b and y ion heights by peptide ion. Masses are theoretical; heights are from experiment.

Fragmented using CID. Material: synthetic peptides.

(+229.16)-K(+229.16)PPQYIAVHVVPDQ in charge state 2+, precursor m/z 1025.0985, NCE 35
359.156 / 2% "y3+", 458.225 / 2% "y4+", 587.428 / 13% "b1+", 628.892 / 16% "b7++",
678.426 / 33% "b8++", 694.352 / 4% "y6+", 746.956 / 61% "b9++", 796.490 / 81% "b10++",
846.024 / 100% "b11++", 894.550 / 1% "b12++", 909.592 / 1% "b4+", 952.064 / 30% "b13++",
1072.656 / 1% "b5+", 1185.740 / 4% "b6+", 1256.777 / 5% "b7+", 1355.845 / 17% "b8+",
1462.769 / 8% "y13+", 1492.904 / 2% "b9+", 1591.972 / 2% "b10+", 1691.041 / 2% "b11+"

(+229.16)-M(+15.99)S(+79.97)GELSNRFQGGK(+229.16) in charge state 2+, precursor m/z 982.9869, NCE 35
376.276 / 30% "y1+", 377.206 / 14% "b1+", 433.297 / 11% "y2+", 490.319 / 26% "y3+",
518.298 / 3% "y7++", 544.204 / 14% "b2+", 561.815 / 3% "y8++", 600.768 / 7% "b8++",
601.225 / 8% "b3+", 618.377 / 23% "y4+", 674.302 / 6% "b9++", 682.878 / 5% "y10++",
711.389 / 23% "y11++", 730.268 / 36% "b4+", 738.331 / 8% "b10++", 765.446 / 45% "y5+",
766.842 / 7% "b11++", 794.888 / 46% "y12++", 795.353 / 71% "b12++", 843.352 / 23% "b5+",
921.547 / 50% "y6+", 930.384 / 7% "b6+", 1035.590 / 43% "y7+", 1044.427 / 12% "b7+",
1122.622 / 39% "y8+", 1200.528 / 20% "b8+", 1235.706 / 64% "y9+", 1347.597 / 15% "b9+",
1364.748 / 7% "y10+", 1421.770 / 100% "y11+", 1475.655 / 15% "b10+", 1532.677 / 5% "b11+",
1588.768 / 8% "y12+", 1589.698 / 10% "b12+"

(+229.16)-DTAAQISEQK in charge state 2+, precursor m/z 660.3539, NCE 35
275.171 / 15% "y2+", 302.669 / 1% "y5++", 345.197 / 14% "b1+", 402.217 / 3% "y7++",
404.214 / 6% "y3+", 437.735 / 2% "y8++", 446.245 / 7% "b2+", 488.259 / 4% "y9++",
491.246 / 30% "y4+", 517.282 / 21% "b3+", 588.319 / 29% "b4+", 604.330 / 13% "y5+",
716.378 / 100% "b5+", 732.389 / 4% "y6+", 803.426 / 3% "y7+", 829.462 / 75% "b6+",
874.463 / 4% "y8+", 916.494 / 34% "b7+", 975.511 / 12% "y9+", 1045.536 / 57% "b8+",
1173.595 / 25% "b9+"

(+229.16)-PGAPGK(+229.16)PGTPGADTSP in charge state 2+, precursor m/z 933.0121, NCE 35
384.244 / 5% "b2+", 455.282 / 19% "b3+", 560.848 / 1% "b8++", 609.356 / 3% "b5+",
611.371 / 14% "b9++", 628.838 / 1% "y11++", 644.289 / 12% "y7+", 688.409 / 3% "b11++",
705.875 / 2% "y13++", 723.927 / 16% "b12++", 741.393 / 1% "y14++", 745.336 / 3% "y8+",
769.904 / 1% "y15++", 781.441 / 93% "b13++", 802.358 / 1% "y9+", 831.964 / 35% "b14++",
875.480 / 100% "b15++", 899.411 / 22% "y10+", 966.614 / 36% "b6+", 1120.688 / 1% "b8+",
1221.736 / 18% "b9+", 1256.668 / 1% "y11+", 1313.690 / 2% "y12+", 1410.743 / 17% "y13+",
1481.780 / 1% "y14+"

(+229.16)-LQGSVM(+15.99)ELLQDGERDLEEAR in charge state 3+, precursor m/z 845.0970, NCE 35
246.156 / 11% "y2+", 343.254 / 7% "b1+", 375.199 / 9% "y3+", 444.730 / 12% "y7++",
471.313 / 5% "b2+", 504.241 / 2% "y4+", 528.334 / 4% "b3+", 537.762 / 100% "y9++",
595.276 / 3% "y10++", 615.366 / 5% "b4+", 617.325 / 27% "y5+", 659.305 / 1% "y11++",
714.435 / 10% "b5+", 715.847 / 4% "y12++", 732.352 / 6% "y6+", 772.389 / 21% "y13++",
836.910 / 3% "y14++", 861.470 / 2% "b6+", 901.469 / 4% "b14++", 910.428 / 5% "y15++",
958.983 / 38% "b15++", 959.962 / 5% "y16++", 990.513 / 8% "b7+", 1015.525 / 5% "b16++",
1031.989 / 4% "y18++", 1074.517 / 5% "y9+", 1080.046 / 20% "b17++", 1096.018 / 5% "y19++",
1103.597 / 5% "b8+", 1144.568 / 60% "b18++", 1180.086 / 7% "b19++", 1189.544 / 22% "y10+",
1216.681 / 2% "b9+", 1344.740 / 2% "b10+", 1459.766 / 17% "b11+", 1645.830 / 2% "b13+"

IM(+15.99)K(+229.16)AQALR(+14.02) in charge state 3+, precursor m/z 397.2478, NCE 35
187.132 / 21% "y3++", 189.135 / 3% "y1+", 251.161 / 4% "y4++", 261.127 / 9% "b2+",
286.679 / 2% "y5++", 302.219 / 6% "y2+", 309.696 / 36% "b3++", 345.215 / 25% "b4++",
373.256 / 21% "y3+", 409.244 / 6% "b5++", 444.762 / 3% "b6++", 465.308 / 100% "y6++",
501.314 / 22% "y4+", 538.826 / 22% "y7++", 572.352 / 12% "y5+"

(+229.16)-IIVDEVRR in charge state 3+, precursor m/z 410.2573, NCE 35
175.119 / 19% "y1+", 215.648 / 55% "y3++", 280.169 / 100% "y4++", 331.220 / 3% "y2+",
337.683 / 3% "y5++", 343.254 / 8% "b1+", 387.217 / 2% "y6++", 430.288 / 2% "y3+",
443.759 / 4% "y7++", 456.338 / 21% "b2+", 527.827 / 15% "b7++", 555.407 / 8% "b3+",
559.331 / 2% "y4+", 670.434 / 54% "b4+", 674.358 / 1% "y5+", 799.476 / 19% "b5+",
898.545 / 1% "b6+"